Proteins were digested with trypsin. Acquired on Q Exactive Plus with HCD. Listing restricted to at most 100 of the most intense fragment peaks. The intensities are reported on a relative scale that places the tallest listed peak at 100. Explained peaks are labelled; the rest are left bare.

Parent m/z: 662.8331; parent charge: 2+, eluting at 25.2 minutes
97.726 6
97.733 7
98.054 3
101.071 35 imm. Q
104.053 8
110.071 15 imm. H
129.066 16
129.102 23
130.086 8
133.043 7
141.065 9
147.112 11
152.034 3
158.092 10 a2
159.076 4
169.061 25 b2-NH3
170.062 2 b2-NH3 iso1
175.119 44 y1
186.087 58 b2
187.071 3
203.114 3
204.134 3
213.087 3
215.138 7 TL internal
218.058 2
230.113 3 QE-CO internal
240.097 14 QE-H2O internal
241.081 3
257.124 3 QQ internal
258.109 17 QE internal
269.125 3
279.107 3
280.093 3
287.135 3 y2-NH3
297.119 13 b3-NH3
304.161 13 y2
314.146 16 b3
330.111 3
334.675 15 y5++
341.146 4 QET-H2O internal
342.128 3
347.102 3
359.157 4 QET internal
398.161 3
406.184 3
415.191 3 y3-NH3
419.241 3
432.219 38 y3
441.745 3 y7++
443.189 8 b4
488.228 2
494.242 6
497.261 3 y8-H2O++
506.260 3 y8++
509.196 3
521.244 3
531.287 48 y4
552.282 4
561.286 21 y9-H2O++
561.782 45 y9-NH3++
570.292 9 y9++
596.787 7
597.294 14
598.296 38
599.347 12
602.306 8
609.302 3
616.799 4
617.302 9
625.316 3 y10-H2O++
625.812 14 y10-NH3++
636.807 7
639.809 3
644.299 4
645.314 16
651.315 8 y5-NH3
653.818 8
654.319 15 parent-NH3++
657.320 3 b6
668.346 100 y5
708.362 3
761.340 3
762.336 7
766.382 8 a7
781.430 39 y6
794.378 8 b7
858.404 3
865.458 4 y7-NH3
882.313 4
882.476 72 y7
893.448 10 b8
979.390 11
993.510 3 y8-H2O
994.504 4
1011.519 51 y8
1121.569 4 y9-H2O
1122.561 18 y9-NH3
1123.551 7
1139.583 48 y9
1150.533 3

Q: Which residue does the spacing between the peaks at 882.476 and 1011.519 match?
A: Between the peaks lies a gap of 129.043, matching glutamate (E), for which the residue mass is 129.043.

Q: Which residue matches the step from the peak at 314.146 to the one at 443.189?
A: With a residue mass of 129.043, glutamate (E) matches the gap of 129.043.

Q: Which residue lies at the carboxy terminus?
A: It is arginine (R).

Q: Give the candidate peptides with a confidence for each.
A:
- GQQETLHVQER 0.99